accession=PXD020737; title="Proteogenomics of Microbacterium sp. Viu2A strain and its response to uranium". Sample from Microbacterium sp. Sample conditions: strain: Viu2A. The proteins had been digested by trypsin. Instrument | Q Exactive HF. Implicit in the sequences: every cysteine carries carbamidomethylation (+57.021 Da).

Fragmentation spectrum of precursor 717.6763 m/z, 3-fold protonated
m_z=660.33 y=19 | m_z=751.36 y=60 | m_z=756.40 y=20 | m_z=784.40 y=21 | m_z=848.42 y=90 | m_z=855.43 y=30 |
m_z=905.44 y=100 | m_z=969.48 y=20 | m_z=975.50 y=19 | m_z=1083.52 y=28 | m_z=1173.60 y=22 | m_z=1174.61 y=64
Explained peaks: 751.36: y7 | 756.40: a7 | 784.40: b7 | 848.42: y8 | 855.43: b8 | 905.44: y9 | 969.48: b9 | 1083.52: b10
First choice: GITHFDLANNYGPPYGSAEK
Confidence: probable
PTMs: none | Calculated monoisotopic mass: 2150.0069 Da | Error: +0.1 ppm | Intensity explained: 75% | Bonds covered: 7 of 19 | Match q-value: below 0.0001